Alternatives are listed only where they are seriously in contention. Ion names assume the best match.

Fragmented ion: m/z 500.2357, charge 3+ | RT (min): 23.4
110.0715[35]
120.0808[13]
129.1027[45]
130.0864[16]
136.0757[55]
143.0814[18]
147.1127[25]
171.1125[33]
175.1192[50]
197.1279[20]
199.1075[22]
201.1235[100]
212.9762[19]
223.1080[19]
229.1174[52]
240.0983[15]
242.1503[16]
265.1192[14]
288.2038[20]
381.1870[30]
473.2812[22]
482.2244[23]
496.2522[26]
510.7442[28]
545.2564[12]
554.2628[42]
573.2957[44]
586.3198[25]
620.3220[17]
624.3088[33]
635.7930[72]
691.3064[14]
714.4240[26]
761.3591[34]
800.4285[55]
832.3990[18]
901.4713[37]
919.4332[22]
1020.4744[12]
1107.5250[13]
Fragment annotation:
175.1192 y1 +R
496.2522 y4 +SSF
624.3088 y5 +Q
761.3591 y6 +H
381.1870 y6^2+
832.3990 y7 +A
919.4332 y8 +S
1020.4744 y9 +T
510.7442 y9^2+
1107.5250 y10 +S
554.2628 y10^2+
635.7930 y11^2+ +Y
229.1174 b2 +VE
545.2564 y10-H2O^2+
691.3064 y12-H2O^2+
201.1235 a2
110.0715 H immonium
120.0808 F immonium
136.0757 Y immonium
Hits:
1. VEYSTSAHQSSFR - 0.99
Modifications: none
Elemental formula: C64H95N19O23
Calculated mass: 1497.6848 Da
Mass error: +0.3 ppm
Explained intensity: 55%
Cleavages seen: 9 of 12
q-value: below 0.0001
From protein: Vacuolar protein sorting 13 homolog A (VPS13A, F1MM35)
Order not fixed by the main ion series: V1-E2, S10-F12

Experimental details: Source organism: Bos taurus. Sample conditions: strain: German Holstein; material: kidney cortex and medulla; medium: total mixed ration, 15% crude protein. The proteins had been digested by trypsin. The instrument was Q Exactive HF.